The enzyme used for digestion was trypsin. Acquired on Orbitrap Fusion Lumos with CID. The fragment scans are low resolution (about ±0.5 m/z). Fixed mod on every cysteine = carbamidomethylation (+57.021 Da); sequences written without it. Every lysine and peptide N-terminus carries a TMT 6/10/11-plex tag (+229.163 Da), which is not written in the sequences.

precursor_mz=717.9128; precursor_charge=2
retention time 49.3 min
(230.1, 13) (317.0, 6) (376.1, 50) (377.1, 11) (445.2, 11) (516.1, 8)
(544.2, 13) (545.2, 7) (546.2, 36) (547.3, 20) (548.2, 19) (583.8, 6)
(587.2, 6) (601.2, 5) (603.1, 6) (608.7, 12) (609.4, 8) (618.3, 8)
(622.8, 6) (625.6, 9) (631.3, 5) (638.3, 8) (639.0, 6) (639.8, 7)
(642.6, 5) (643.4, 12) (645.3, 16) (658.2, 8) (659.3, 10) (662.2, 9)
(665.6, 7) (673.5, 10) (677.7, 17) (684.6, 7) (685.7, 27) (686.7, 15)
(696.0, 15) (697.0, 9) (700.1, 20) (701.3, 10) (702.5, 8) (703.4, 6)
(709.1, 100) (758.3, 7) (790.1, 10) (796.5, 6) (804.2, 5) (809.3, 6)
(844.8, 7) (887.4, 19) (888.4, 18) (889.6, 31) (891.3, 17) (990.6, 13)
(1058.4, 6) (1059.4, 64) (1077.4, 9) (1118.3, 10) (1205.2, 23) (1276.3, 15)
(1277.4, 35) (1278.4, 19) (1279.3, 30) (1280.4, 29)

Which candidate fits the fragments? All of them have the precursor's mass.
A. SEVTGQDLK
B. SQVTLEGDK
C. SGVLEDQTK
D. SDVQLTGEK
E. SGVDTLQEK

The answer is B.

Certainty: 99%
Marked peaks: {"376.1": "y1", "548.2": "y3", "891.3": "y6", "990.6": "y7", "317.0": "b1", "445.2": "b2", "544.2": "b3", "645.3": "b4", "758.3": "b5", "887.4": "b6", "1059.4": "b8", "659.3": "y4-H2O", "516.1": "a3", "709.1": "parent-H2O(2+)", "377.1": "y1 isotope"}